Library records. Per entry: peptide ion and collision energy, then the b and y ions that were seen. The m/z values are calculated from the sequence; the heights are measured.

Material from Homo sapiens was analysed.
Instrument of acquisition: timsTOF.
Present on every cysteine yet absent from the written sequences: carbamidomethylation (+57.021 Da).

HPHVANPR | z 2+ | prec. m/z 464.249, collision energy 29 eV
386.215=471 y3
457.252=536 y4
556.320=991 y5
693.379=479 y6
790.432=999 y7

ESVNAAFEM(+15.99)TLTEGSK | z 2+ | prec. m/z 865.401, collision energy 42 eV
501.230=999 b5
521.257=801 y5
572.267=292 b6
634.341=339 y6
735.388=481 y7
882.424=509 y8
1011.466=320 y9
1158.535=377 y10
1229.572=905 y11
1300.609=94 y12

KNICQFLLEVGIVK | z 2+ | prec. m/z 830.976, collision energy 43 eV
246.181=146 y2
356.229=344 b3
416.287=999 y4
515.355=744 y5
644.398=999 y6
757.482=375 y7
791.387=153 b6
870.566=344 y8
904.471=337 b7
1017.555=337 b8
1017.634=191 y9
1146.598=305 b9
1245.666=242 b10
1302.688=235 b11
1305.724=64 y11
1415.771=452 b12
1418.808=255 y12

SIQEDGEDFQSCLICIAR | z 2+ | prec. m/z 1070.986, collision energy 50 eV
246.156=886 y2
329.182=380 b3
359.240=732 y3
458.225=605 b4
519.271=872 y4
573.251=774 b5
745.439=676 y6
874.342=999 b8
905.470=929 y7
992.502=985 y8
1021.411=422 b9

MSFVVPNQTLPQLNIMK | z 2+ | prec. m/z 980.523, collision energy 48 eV
366.148=337 b3
465.217=999 b4
564.285=294 b5
775.381=169 b7
843.476=394 y7
956.560=125 y8
1057.607=342 y9
1117.571=251 b10
1185.666=52 y10
1214.624=272 b11
1396.762=169 y12

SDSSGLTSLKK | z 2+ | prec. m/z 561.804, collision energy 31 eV
388.292=458 y3
434.152=458 b5
475.324=558 y4
576.372=533 y5
689.456=341 y6
746.477=699 y7
833.509=999 y8
848.400=300 b9
920.541=949 y9
976.495=458 b10